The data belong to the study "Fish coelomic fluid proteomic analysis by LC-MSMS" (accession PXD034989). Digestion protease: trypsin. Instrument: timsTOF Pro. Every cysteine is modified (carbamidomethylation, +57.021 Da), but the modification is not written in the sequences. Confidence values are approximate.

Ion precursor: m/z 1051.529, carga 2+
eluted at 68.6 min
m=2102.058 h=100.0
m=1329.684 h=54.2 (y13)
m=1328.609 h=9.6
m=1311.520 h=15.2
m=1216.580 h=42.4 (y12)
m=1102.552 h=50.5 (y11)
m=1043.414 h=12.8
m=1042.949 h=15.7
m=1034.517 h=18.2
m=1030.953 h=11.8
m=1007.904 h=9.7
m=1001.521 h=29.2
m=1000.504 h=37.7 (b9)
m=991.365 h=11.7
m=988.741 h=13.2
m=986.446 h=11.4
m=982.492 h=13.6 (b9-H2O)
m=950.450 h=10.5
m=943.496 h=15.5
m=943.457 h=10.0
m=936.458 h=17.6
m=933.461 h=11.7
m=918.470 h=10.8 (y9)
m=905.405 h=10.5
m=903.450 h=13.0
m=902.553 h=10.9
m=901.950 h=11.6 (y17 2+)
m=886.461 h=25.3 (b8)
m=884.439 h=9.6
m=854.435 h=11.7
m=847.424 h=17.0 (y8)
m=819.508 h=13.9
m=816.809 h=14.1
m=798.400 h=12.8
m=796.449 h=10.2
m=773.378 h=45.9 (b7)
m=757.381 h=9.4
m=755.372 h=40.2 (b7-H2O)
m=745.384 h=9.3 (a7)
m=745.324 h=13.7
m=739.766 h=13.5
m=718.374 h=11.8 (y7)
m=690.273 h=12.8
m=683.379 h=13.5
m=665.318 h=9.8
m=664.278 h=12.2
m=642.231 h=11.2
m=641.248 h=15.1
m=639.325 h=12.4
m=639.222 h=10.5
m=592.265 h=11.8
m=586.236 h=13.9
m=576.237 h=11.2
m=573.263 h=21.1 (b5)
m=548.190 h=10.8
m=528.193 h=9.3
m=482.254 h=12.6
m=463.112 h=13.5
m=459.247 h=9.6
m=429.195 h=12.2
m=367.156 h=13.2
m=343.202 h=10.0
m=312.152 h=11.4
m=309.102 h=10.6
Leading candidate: AEVWSTVLNPSAEGGTQTVR (confidence 0.90)
Mods: none | Molecular formula: C90H144N26O32 | Observed mass: 2101.043 Da